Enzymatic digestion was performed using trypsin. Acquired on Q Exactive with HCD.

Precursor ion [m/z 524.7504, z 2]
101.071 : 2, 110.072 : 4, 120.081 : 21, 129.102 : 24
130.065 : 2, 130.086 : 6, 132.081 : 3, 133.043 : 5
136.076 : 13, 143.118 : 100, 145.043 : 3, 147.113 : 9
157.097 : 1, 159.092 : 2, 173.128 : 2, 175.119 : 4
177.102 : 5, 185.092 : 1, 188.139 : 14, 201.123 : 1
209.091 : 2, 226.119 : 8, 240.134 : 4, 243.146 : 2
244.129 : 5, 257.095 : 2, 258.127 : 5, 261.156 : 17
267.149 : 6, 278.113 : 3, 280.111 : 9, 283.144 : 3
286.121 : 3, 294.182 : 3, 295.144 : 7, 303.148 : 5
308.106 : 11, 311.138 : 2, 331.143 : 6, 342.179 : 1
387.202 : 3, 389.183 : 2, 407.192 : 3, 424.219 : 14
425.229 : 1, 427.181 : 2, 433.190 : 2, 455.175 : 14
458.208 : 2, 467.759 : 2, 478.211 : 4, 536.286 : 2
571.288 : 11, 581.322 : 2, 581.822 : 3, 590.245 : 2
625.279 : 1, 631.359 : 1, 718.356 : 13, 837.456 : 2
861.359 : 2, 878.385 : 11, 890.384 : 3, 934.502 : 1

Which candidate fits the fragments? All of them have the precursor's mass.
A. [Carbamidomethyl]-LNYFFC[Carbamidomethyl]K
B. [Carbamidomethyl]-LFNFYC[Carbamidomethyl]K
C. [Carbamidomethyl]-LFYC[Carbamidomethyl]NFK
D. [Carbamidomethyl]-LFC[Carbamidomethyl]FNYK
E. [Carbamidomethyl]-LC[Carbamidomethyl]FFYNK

E

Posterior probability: 0.90
Matched peaks:
F immonium: 120.081
y1-H2O: 129.102
y1-NH3: 130.086
C(cam) immonium: 133.043
Y immonium: 136.076
a1: 143.118
y1: 147.113
y2-H2O: 243.146
y2-NH3: 244.129
y2: 261.156
FF-CO internal: 267.149
YN internal: 278.113
C[Carbamidomethyl]F-CO internal: 280.111
FY-CO internal: 283.144
FF internal: 295.144
a2: 303.148
C[Carbamidomethyl]F internal: 308.106
FY internal: 311.138
b2: 331.143
y3-NH3: 407.192
y3: 424.219
C[Carbamidomethyl]FF internal: 455.175
FFY internal: 458.208
b3: 478.211
y4: 571.288
b4: 625.279
y5: 718.356
y6-NH3: 861.359
y6: 878.385